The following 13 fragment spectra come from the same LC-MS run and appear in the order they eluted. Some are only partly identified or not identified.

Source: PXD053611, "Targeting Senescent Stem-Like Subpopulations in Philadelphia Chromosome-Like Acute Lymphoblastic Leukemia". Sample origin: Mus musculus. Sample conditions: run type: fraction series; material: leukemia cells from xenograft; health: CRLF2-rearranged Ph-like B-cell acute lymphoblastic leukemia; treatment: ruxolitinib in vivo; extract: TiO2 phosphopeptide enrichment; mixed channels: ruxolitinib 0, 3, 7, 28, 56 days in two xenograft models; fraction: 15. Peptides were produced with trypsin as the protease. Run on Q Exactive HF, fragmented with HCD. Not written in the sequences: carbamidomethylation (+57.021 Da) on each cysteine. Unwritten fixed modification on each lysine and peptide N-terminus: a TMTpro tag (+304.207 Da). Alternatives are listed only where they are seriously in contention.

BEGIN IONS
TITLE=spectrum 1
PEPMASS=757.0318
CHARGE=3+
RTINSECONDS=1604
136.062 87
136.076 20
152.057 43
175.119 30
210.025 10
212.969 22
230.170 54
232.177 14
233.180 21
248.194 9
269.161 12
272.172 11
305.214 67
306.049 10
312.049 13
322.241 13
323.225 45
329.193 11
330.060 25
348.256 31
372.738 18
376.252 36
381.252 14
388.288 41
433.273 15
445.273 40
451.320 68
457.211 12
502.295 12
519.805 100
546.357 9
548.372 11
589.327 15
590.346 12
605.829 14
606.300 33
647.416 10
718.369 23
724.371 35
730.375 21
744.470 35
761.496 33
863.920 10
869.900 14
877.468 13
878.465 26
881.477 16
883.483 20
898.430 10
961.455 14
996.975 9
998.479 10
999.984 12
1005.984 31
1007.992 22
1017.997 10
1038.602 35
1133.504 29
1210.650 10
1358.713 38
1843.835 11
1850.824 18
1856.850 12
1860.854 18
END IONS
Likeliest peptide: AS[Phospho]GSENEGDYNPGRK
Certainty: 0.95
Annotation:
451.320,y1
761.496,y4
381.252,y4++
1038.602,y6
519.805,y6++
1210.650,y8
605.829,y8++
863.920,y13++
376.252,b1
647.416,y3-NH3
744.470,y4-NH3
372.738,y4-NH3++
898.430,y14-H3PO4++
445.273,b2-H3PO4
502.295,b3-H3PO4
589.327,b4-H3PO4
718.369,b5-H3PO4
961.455,b7-H3PO4
1133.504,b9-H3PO4
348.256,a1
724.371,precursor-H3PO4+++
136.076,Y immonium
305.214,intact tag

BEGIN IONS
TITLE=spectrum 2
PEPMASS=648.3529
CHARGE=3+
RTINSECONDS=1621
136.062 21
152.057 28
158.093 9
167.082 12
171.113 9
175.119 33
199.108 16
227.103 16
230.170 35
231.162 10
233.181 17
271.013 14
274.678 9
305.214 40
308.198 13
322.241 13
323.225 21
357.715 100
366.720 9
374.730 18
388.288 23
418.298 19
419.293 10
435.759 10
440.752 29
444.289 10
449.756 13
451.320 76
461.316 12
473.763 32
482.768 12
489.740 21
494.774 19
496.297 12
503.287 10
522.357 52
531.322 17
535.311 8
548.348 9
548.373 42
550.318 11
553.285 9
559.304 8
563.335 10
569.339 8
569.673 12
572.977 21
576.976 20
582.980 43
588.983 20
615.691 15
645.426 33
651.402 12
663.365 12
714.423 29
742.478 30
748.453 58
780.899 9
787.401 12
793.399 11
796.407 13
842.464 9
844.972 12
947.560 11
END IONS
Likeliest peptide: RSPS[Phospho]PSPTPEAK with an M+1 precursor
Certainty: 0.75
Competing matches: RSPSPS[Phospho]PTPEAK with an M+1 precursor [0.10]; something unlisted [0.15]
Too few site-determining ions to place the modification firmly.
Annotation (top candidate):
451.320,y1
522.357,y2
651.402,y3
748.453,y4
374.730,y4++
461.316,b1
231.162,b1++
548.348,b2
274.678,b2++
531.322,b2-NH3
714.423,b4-H3PO4
357.715,b4-H3PO4++
449.756,b6-H3PO4++
489.740,b6-H2O++
305.214,intact tag

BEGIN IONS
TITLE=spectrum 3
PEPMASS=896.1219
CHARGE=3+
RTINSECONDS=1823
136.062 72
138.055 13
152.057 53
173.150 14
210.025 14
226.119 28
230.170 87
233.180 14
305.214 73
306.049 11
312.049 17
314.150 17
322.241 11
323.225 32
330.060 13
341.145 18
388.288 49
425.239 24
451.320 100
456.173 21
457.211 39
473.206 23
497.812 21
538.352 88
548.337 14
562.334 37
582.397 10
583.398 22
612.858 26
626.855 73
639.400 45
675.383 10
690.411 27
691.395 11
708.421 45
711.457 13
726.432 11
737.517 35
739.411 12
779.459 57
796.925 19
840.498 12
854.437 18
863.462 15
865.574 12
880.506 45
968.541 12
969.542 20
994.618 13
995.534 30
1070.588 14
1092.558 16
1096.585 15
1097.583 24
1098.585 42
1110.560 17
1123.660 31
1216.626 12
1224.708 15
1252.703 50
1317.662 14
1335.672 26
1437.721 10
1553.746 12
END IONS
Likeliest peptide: KQEEEPQDDTAS[Phospho]TSK with an M+1 precursor
Certainty: 0.90
Competing matches: KQEEEPQDDT[Phospho]ASTSK with an M+1 precursor [0.05]
Too few site-determining ions to place the modification firmly.
Annotation (top candidate):
451.320,y1
538.352,y2
639.400,y3
737.517,b1
865.574,b2
994.618,b3
497.812,b3++
1123.660,b4
562.334,b4++
1252.703,b5
626.855,b5++
675.383,b6++
739.411,b7++
796.925,b8++
854.437,b9++
708.421,y4-H3PO4
779.459,y5-H3PO4
880.506,y6-H3PO4
995.534,y7-H3PO4
1110.560,y8-H3PO4
1335.672,y10-H3PO4
1224.708,a5
226.119,internal-PQ
341.145,internal-PQD
456.173,internal-PQDD
305.214,intact tag

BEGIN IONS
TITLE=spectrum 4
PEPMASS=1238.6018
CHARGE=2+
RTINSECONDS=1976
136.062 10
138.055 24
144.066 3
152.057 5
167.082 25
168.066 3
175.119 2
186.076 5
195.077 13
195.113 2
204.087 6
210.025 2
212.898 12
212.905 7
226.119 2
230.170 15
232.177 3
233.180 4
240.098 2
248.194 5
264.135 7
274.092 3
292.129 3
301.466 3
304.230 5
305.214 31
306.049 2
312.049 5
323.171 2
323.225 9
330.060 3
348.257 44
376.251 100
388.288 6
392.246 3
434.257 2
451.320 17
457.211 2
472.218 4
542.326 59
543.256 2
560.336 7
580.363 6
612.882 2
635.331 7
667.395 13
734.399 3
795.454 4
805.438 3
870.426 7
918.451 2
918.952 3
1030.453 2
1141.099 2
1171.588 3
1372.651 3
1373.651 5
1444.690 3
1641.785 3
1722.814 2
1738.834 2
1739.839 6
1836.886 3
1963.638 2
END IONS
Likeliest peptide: APSPPPT[Phospho]ASNSSN[Deamidated]SQSEK with an M+1 precursor
Certainty: 0.55
Competing matches: APSPPPT[Phospho]ASN[Deamidated]SSNSQSEK with an M+1 precursor [0.05]; something unlisted [0.40]
Annotation (top candidate):
451.320,y1
580.363,y2
667.395,y3
795.454,y4
1372.651,y10
376.251,b1
560.336,b3
542.326,b3-H2O
1373.651,b11-H2O
348.257,a1
195.113,internal-PP
305.214,intact tag

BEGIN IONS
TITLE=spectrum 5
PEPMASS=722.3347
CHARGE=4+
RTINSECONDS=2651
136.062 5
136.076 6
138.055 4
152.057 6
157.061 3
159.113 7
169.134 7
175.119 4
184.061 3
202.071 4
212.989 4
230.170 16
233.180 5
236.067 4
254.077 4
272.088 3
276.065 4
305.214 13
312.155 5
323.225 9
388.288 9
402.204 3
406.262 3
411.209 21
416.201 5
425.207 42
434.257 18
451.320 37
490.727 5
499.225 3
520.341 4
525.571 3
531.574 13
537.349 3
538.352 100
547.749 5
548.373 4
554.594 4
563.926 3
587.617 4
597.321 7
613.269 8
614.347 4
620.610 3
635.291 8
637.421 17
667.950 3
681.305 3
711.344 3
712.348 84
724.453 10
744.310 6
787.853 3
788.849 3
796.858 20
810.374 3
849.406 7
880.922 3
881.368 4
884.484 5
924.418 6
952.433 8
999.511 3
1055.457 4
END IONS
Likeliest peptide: EYDHMNGSRES[Phospho]PVDCSVSK with an M+1 precursor
Certainty: 0.85
Competing matches: EYDHMNGS[Phospho]RESPVDCSVSK with an M+1 precursor [0.15]
Too few site-determining ions to place the modification firmly.
Annotation (top candidate):
451.320,y1
538.352,y2
637.421,y3
724.453,y4
884.484,y5
999.511,y6
434.257,b1
597.321,b2
712.348,b3
849.406,b4
425.207,b4++
490.727,b5++
547.749,b6++
667.950,b14+++
520.341,y2-H2O
416.201,b4-H2O++
796.858,b11-H3PO4++
952.433,b14-H3PO4++
406.262,a1
276.065,internal-DC
312.155,internal-PVD
136.076,Y immonium
305.214,intact tag

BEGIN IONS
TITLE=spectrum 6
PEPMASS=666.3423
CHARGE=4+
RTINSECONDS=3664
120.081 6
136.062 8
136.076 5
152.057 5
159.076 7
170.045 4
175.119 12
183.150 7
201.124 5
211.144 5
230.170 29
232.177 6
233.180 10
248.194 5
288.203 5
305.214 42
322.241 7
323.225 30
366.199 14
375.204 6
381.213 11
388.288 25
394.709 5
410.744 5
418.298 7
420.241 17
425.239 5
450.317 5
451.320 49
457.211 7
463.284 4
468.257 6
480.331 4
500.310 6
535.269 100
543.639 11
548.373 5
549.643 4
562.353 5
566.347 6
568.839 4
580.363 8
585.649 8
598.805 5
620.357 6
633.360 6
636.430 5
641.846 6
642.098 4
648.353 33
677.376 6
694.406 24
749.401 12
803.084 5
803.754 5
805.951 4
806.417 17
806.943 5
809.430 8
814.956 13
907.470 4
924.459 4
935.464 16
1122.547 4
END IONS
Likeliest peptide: DDITGEPLIRRS[Phospho]DDNEK with an M+1 precursor
Certainty: 0.99
Annotation:
451.320,y1
580.363,y2
694.406,y3
809.430,y4
924.459,y5
420.241,b1
535.269,b2
648.353,b3
749.401,b4
806.417,b5
935.464,b6
562.353,y2-H2O
677.376,y3-NH3
814.956,y11-H3PO4++
620.357,a3
907.470,a6
159.076,internal-TG
183.150,internal-PL-CO
211.144,internal-PL
480.331,internal-PLIR
636.430,internal-PLIRR
305.214,intact tag

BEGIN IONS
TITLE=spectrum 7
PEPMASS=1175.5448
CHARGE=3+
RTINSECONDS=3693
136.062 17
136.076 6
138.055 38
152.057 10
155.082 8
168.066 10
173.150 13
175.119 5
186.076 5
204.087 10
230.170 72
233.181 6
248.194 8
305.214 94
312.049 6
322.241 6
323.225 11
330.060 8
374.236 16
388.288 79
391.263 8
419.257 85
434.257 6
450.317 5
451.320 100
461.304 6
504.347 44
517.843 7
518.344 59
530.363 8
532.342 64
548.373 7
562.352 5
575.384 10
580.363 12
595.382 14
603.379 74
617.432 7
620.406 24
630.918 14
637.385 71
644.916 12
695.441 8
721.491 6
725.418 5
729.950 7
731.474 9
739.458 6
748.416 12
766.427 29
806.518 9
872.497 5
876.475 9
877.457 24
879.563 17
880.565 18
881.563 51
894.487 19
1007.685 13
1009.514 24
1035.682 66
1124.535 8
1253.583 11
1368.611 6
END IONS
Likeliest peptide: NLAKPGVTS[Phospho]TS[Phospho]DSEDEDDQEGEK with an M+1 precursor
Certainty: 0.30
Competing matches: NLAKPGVTS[Phospho]TSDS[Phospho]EDEDDQEGEK with an M+1 precursor [0.30]; NLAKPGVTS[Phospho]T[Phospho]SDSEDEDDQEGEK with an M+1 precursor [0.15]; NLAKPGVTSTS[Phospho]DS[Phospho]EDEDDQEGEK with an M+1 precursor [0.05]; something unlisted [0.20]
Too few site-determining ions to place the modification firmly.
Annotation (top candidate):
451.320,y1
580.363,y2
637.385,y3
766.427,y4
894.487,y5
1009.514,y6
1124.535,y7
1253.583,y8
1368.611,y9
419.257,b1
532.342,b2
603.379,b3
1035.682,b4
518.344,b4++
595.382,b6++
644.916,b7++
695.441,b8++
562.352,y2-H2O
748.416,y4-H2O
876.475,y5-H2O
877.457,y5-NH3
729.950,b9-H3PO4++
391.263,a1
504.347,a2
575.384,a3
1007.685,a4
155.082,internal-PG
530.363,internal-KP
617.432,internal-LAK
305.214,intact tag

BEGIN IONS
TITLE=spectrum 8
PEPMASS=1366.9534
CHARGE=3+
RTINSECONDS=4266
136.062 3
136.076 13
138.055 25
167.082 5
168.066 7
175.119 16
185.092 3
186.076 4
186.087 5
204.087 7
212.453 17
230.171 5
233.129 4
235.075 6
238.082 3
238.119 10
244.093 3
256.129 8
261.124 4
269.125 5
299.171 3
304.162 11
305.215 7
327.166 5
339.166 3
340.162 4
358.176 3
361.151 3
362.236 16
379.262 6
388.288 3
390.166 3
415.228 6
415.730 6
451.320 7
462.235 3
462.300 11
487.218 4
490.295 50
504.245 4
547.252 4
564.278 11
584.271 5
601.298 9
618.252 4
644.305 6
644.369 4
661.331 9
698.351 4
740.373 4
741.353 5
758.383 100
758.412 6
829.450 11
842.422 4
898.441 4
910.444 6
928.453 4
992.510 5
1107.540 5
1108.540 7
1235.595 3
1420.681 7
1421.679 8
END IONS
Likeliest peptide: GQPGSAYDGTGQPSAAYLSM[Oxidation]SQGAVANANST[Phospho]PPPYER with an M+1 precursor
Certainty: 0.35
Competing matches: GQPGSAYDGTGQPSAAYLSM[Oxidation]SQGAVANANS[Phospho]TPPPYER with an M+1 precursor [0.30]; GQPGSAY[Phospho]DGTGQPSAAYLSM[Oxidation]SQGAVANANSTPPPYER with an M+1 precursor [0.05]; something unlisted [0.30]
Too few site-determining ions to place the modification firmly.
Annotation (top candidate):
175.119,y1
304.162,y2
564.278,y4
661.331,y5
758.383,y6
362.236,b1
490.295,b2
644.369,b4
547.252,y4-NH3
644.305,y5-NH3
740.373,y6-H2O
741.353,y6-NH3
928.453,y8-H3PO4
462.300,a2
167.082,internal-PS-H2O
185.092,internal-PS
186.087,internal-GQ
233.129,internal-PY-CO
235.075,internal-SM[Oxidation]
238.119,internal-PSA-H2O
256.129,internal-PSA
261.124,internal-PY
299.171,internal-GAVA
327.166,internal-PSAA
358.176,internal-PPY
390.166,internal-PYE
487.218,internal-PPYE
584.271,internal-PPPYE
136.076,Y immonium
305.215,intact tag

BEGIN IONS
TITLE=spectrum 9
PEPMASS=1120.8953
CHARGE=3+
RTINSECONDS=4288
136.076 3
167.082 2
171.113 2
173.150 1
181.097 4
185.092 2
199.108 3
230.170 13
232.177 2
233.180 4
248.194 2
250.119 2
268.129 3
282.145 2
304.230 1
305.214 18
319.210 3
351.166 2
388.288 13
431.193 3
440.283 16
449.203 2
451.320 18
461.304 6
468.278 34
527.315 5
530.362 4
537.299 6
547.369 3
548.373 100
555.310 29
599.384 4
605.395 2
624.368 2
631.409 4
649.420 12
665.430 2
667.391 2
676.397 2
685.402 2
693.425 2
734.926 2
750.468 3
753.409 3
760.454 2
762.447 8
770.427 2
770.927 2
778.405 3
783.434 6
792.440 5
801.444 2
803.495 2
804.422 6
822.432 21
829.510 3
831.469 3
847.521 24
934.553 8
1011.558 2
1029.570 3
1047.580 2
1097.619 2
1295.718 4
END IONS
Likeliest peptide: YSPTS[Phospho]PKYSPTS[Phospho]PTYSPTTPK with an M+1 precursor
Certainty: 0.50
Competing matches: YSPTSPKYS[Phospho]PTS[Phospho]PTYSPTTPK with an M+1 precursor [0.30]; something unlisted [0.20]
Too few site-determining ions to place the modification firmly.
Annotation (top candidate):
451.320,y1
548.373,y2
649.420,y3
750.468,y4
847.521,y5
934.553,y6
1097.619,y7
1295.718,y9
468.278,b1
555.310,b2
753.409,b4
530.362,y2-H2O
631.409,y3-H2O
829.510,y5-H2O
537.299,b2-H2O
822.432,b5-H3PO4
676.397,b7-H3PO4++
801.444,b9-H3PO4++
440.283,a1
527.315,a2
624.368,a3
167.082,internal-SP-H2O
171.113,internal-PT-CO
181.097,internal-PT-H2O
185.092,internal-SP
199.108,internal-PT
449.203,internal-YSPT
693.425,internal-PKY
136.076,Y immonium
305.214,intact tag

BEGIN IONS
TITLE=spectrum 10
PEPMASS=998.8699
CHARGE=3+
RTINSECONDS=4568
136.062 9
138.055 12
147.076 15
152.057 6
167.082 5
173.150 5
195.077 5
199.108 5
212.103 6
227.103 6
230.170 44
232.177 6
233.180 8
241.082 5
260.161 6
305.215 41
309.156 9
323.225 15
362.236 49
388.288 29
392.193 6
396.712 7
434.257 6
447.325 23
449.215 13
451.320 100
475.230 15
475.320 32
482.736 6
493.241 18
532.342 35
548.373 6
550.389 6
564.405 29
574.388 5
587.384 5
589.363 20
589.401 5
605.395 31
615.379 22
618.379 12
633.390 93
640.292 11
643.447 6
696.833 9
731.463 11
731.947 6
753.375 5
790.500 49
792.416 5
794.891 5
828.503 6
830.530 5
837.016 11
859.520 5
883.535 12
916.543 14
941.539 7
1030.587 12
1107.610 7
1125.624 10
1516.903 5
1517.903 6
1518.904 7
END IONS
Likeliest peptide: GIGTPPNTT[Phospho]PIKNGS[Phospho]PEIK with an M+1 precursor
Certainty: 0.75
Competing matches: GIGTPPNT[Phospho]TPIKNGS[Phospho]PEIK with an M+1 precursor [0.25]
Too few site-determining ions to place the modification firmly.
Annotation (top candidate):
451.320,y1
564.405,y2
790.500,y4
362.236,b1
475.320,b2
532.342,b3
633.390,b4
941.539,b7
859.520,y5-H3PO4
916.543,y6-H3PO4
1030.587,y7-H3PO4
731.947,y8-H3PO4++
837.016,y10-H3PO4++
615.379,b4-H2O
1125.624,b9-H3PO4
447.325,a2
605.395,a4
199.108,internal-TP
212.103,internal-PN
227.103,internal-PE
309.156,internal-PPN
643.447,internal-PIK
305.215,intact tag

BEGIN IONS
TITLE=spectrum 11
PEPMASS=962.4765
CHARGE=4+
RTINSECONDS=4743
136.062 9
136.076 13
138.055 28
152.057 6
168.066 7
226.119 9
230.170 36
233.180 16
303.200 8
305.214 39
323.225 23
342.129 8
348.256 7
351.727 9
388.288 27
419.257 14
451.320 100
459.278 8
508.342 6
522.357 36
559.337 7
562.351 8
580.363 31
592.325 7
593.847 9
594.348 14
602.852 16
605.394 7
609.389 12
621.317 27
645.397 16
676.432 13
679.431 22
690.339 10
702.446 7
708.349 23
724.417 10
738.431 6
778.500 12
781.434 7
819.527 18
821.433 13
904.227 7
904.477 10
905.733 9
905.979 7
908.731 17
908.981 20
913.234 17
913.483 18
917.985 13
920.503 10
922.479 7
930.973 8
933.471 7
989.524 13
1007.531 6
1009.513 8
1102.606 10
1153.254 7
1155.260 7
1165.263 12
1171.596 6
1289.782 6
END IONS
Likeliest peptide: not identified

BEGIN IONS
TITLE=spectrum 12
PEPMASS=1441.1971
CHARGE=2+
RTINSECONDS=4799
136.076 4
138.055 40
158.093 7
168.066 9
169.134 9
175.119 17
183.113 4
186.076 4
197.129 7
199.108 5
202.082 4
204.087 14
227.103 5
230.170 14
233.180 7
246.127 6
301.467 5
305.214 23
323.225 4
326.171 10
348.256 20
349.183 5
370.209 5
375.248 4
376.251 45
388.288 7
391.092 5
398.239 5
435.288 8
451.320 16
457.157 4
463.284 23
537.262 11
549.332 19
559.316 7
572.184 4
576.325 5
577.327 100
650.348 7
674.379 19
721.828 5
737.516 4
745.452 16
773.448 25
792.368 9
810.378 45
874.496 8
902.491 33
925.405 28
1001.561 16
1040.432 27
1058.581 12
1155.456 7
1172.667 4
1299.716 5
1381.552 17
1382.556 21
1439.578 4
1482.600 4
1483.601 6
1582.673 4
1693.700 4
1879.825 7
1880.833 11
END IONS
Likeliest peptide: ASNPVEVGIQVTPEDDDCLSTSSR with an M+1 precursor
Certainty: 0.99
Annotation:
175.119,y1
349.183,y3
537.262,y5
650.348,y6
810.378,y7
925.405,y8
1040.432,y9
1155.456,y10
1381.552,y12
1482.600,y13
1879.825,y17
376.251,b1
463.284,b2
577.327,b3
674.379,b4
773.448,b5
902.491,b6
1001.561,b7
1058.581,b8
1299.716,b10
158.093,y1-NH3
792.368,y7-H2O
559.316,b3-H2O
348.256,a1
435.288,a2
549.332,a3
745.452,a5
874.496,a6
169.134,internal-PV-CO
197.129,internal-PV
199.108,internal-TP
202.082,internal-SN
227.103,internal-PE
326.171,internal-PVE
391.092,internal-DDC
398.239,internal-VGIQ
457.157,internal-PEDD
572.184,internal-PEDDD
305.214,intact tag
1382.556,y12 isotope
1483.601,y13 isotope
1880.833,y17 isotope

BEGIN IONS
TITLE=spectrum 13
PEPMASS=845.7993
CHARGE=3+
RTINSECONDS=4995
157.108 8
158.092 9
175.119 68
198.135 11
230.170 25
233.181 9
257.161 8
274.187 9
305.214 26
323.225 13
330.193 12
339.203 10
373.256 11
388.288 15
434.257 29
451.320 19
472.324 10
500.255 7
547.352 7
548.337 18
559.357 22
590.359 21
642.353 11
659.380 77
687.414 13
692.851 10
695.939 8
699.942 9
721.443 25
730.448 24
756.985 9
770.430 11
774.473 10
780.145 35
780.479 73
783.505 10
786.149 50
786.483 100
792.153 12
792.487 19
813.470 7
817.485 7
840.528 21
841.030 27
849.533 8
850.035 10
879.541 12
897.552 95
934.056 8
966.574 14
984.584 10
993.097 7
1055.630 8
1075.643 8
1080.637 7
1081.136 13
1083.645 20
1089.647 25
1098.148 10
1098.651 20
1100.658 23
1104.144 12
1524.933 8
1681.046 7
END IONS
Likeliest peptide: ERS[Phospho]PALKS[Phospho]PLQSVVVR with an M+1 precursor
Certainty: 0.98
Annotation:
175.119,y1
274.187,y2
373.256,y3
472.324,y4
559.357,y5
687.414,y6
897.552,y8
434.257,b1
590.359,b2
157.108,y1-H2O
158.092,y1-NH3
257.161,y2-NH3
879.541,y8-H2O
966.574,y9-H3PO4
699.942,y10-H3PO4++
840.528,y13-H3PO4++
659.380,b3-H3PO4
330.193,b3-H3PO4++
770.430,b8-H3PO4++
339.203,internal-PLQ
305.214,intact tag
841.030,y13-H3PO4++ isotope